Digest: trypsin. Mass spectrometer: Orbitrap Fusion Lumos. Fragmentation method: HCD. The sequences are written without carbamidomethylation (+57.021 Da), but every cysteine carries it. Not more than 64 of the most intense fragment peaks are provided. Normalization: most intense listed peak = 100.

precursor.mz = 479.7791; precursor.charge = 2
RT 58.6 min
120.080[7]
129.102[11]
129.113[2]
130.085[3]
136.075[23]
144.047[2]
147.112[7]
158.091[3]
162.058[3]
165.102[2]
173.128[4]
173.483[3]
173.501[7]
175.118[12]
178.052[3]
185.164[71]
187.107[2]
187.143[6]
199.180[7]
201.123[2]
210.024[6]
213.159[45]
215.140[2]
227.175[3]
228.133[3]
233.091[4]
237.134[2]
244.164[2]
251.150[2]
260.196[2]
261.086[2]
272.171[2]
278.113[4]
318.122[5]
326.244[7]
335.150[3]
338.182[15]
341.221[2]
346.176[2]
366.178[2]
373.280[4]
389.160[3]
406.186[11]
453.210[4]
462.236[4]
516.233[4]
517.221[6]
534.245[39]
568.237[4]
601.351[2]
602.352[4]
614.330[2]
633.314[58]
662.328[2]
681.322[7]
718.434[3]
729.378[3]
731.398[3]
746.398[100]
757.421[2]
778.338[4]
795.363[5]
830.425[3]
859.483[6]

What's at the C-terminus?
Arginine, written R.

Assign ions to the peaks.
129.113 immonium R | 158.091 y1-NH3 | 175.118 y1 | 185.164 a2 | 199.180 int(II-CO) | 213.159 b2 | 227.175 int(II) | 228.133 int(VQ) | 318.122 y2-NH3 | 326.244 b3 | 335.150 y2 | 341.221 int(IVQ) | 389.160 y3-NH3 | 406.186 y3 | 516.233 y4-H2O | 517.221 y4-NH3 | 534.245 y4 | 633.314 y5 | 729.378 y6-NH3 | 746.398 y6 | 859.483 y7

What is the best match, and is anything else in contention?
VIIVQACR
Match confidence: 99%
Other possibilities: -
Probably co-isolated: YNLDDYR (2+), giving 278.113 b2 | 338.182 y2 | 453.210 y3 | 568.237 y4 | 681.322 y5 | 795.363 y6